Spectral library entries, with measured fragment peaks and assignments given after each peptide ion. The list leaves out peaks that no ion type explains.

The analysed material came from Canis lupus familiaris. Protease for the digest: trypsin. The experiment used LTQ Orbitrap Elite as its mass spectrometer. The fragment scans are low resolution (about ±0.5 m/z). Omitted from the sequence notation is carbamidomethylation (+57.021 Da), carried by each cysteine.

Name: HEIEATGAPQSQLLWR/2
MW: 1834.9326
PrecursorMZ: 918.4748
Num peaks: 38
267.1 7 b_2
344.2 4 y_2-NH3
361.3 5 y_2
362.2 22 b_3-H2O
380.2 4 b_3
509.1 8 b_4
580.2 11 b_5
587.3 4 y_4
663.2 13 b_6-H2O
664.3 4 b_6-H2O 13C
681.3 8 b_6
738.5 12 b_7
791.5 15 b_8-H2O
802.7 8 y_6
809.4 71 b_8
810.4 7 b_8 13C
906.4 2 b_9
909.6 17 parent-H2O 2+
930.4 4 y_7
1027.6 100 y_8
1028.7 23 y_8 13C
1098.7 11 y_9
1138.7 3 y_10-NH3
1155.6 59 y_10
1156.5 16 y_10 13C
1249.6 3 b_12
1256.7 43 y_11
1257.7 6 y_11 13C
1327.6 32 y_12
1362.7 5 b_13
1438.7 4 y_13-H2O
1456.8 38 y_13
1475.8 6 b_14
1552.0 5 y_14-H2O
1570.0 19 y_14
1570.8 5 y_14 13C
1662.0 6 b_15
1698.8 3 y_15
Reliability: 0.99

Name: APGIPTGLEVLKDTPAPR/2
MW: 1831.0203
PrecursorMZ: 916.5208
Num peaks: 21
311.1 20 a_4
339.3 27 b_4
509.4 11 a_6
537.2 9 b_6
541.4 100 y_5
656.3 9 y_6
747.4 81 y_14 2+
784.3 21 y_7
804.0 46 y_15 2+
832.6 32 y_16 2+
836.4 12 b_9
881.0 61 y_17 2+
897.5 16 y_8
996.7 18 y_9
1048.5 20 b_11
1125.7 23 y_10
1291.8 71 b_13
1295.7 13 y_12
1392.8 14 b_14
1493.8 97 y_14
1494.7 29 y_14 13C
Reliability: 0.99

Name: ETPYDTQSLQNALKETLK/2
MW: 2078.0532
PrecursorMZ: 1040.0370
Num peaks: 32
361.2 5 y_3
490.3 5 y_4
601.4 3 y_5-NH3
618.4 7 y_5
689.2 5 b_6-H2O
731.5 5 y_6
737.5 32 y_13 2+
795.3 10 y_14 2+ or b_14 2+
802.4 8 y_7
818.4 3 b_7-NH3
835.3 3 b_7
904.4 4 b_8-H2O
916.3 11 y_8 or y_16-H2O 2+
922.5 5 b_8
925.2 100 y_16 2+
1018.5 3 b_9-NH3
1031.0 8 parent-H2O 2+
1044.5 3 y_9
1157.6 9 y_10
1158.7 7 y_10 13C
1227.6 4 y_11-NH3
1244.7 19 y_11
1245.6 13 y_11 13C
1330.5 6 b_12-H2O
1331.4 3 b_12-H2O 13C
1372.8 6 y_12
1373.8 3 y_12 13C
1444.6 2 b_13-NH3
1473.8 7 y_13
1588.9 7 y_14
1700.8 3 b_15-H2O
1718.7 5 b_15
Reliability: 0.99

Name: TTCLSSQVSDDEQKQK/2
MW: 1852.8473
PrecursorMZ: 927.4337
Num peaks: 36
345.2 5 b_3-H2O
385.2 5 y_3-H2O
403.4 8 y_3
458.3 7 b_4-H2O
514.3 6 y_4-NH3
531.4 8 y_4
563.4 11 b_5
632.4 7 b_6-H2O
642.3 12 y_5-H2O
660.5 13 y_5
757.4 6 y_6-H2O
775.5 16 y_6
778.4 8 b_7
817.6 30 y_14-H2O 2+
826.3 34 y_14 2+
849.4 7 a_8
859.4 9 b_8-H2O
877.3 23 b_8 or y_15 2+
890.4 16 y_7
891.4 9 y_7 13C
918.7 12 parent-H2O 2+
946.5 5 b_9-H2O
977.5 100 y_8
978.5 46 y_8 13C
1076.5 40 y_9
1077.7 21 y_9 13C
1186.6 11 y_10-H2O
1187.6 15 y_10-NH3
1188.7 7 y_10-NH3 13C
1204.7 7 y_10
1291.7 41 y_11
1292.7 18 y_11 13C
1378.6 45 y_12
1379.6 23 y_12 13C
1491.8 7 y_13
1579.8 6 b_14
Reliability: 0.99

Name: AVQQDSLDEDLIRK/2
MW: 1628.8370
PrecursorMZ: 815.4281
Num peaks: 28
299.1 12 b_3
529.4 36 y_4
542.4 19 b_5
602.4 20 y_10 2+
627.4 12 y_5-NH3
644.6 26 y_5
645.5 11 y_5 13C
724.4 8 b_7-H2O
730.4 29 y_12 2+
755.5 12 y_6-H2O
773.6 74 y_6
774.5 13 y_6 13C
857.4 13 b_8
871.6 19 y_7-NH3
888.5 38 y_7
889.6 10 y_7 13C
1001.6 17 y_8
1070.6 10 y_9-H2O
1071.7 15 y_9-NH3
1083.5 11 b_10-H2O
1088.7 100 y_9
1089.8 14 y_9 13C
1101.6 8 b_10
1185.7 15 y_10-H2O
1203.7 59 y_10
1204.7 29 y_10 13C
1331.9 39 y_11
1332.9 17 y_11 13C
Reliability: 0.99